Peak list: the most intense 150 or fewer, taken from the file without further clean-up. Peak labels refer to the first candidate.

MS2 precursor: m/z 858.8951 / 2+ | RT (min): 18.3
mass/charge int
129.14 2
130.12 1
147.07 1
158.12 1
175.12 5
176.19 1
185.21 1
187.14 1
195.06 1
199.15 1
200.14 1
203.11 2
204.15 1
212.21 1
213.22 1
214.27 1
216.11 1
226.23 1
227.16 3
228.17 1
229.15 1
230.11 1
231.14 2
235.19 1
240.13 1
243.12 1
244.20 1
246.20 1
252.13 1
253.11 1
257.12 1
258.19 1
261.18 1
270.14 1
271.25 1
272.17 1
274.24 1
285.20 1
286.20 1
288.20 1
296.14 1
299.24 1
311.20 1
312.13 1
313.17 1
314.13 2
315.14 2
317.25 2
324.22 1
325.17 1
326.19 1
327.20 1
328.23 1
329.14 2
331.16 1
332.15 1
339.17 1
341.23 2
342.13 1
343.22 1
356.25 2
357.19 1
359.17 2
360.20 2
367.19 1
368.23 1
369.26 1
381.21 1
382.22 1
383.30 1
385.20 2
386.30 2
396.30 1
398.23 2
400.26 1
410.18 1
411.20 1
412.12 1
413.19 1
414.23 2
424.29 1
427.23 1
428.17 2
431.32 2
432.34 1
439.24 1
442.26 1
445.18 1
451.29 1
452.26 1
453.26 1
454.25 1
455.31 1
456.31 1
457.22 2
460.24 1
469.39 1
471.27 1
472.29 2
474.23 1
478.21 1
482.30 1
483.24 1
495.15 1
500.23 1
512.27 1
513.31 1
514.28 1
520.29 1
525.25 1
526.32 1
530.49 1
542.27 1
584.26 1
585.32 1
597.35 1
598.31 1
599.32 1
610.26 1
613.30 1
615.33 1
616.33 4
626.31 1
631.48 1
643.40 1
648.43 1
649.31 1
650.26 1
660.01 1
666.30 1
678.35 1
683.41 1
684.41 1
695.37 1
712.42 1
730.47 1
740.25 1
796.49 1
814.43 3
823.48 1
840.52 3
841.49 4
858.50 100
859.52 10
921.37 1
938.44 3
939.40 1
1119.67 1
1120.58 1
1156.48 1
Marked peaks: y1 at 147.07 | y2 at 261.18 | y3 at 398.23 | y4 at 512.27 | y6 at 712.42 | y7 at 841.49 | y8 at 938.44 | y10 at 1156.48 | b2 at 231.14 | b4 at 460.24 | b6 at 648.43 | y1-H2O at 129.14 | b2-H2O at 213.22 | b3-H2O at 314.13 | b4-H2O at 442.26 | a2 at 203.11 | b6 iso1 at 649.31 | y8 iso1 at 939.40
Suggested sequence: TETQTSMPETVNHNK (near certain)
PTMs: none; Formula: C69H113N21O28S; Theoretical neutral mass: 1715.7785 Da; Precursor mass error: -1.6 ppm; Cleavages seen: 11 of 14; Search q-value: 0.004; Protein match: Ras and Rab interactor 2 (RIN2, Q8WYP3); Organism: Homo sapiens; Stretches of unproven order: T1-E2, T3-Q4, T10-V11

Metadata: Sample origin: Homo sapiens. Experimental condition: run type: fraction series; strain: HCCLM3; material: cultured cells; health: hepatocellular carcinoma; medium: DMEM with 10% fetal bovine serum; extract: whole-cell lysate tryptic peptides, high-pH reversed-phase fractionated; fraction: 1. Enzyme used for proteolysis: trypsin. How were the spectra acquired? On Q Exactive HF, using HCD. MS2 resolution: low (0.5 m/z tolerance).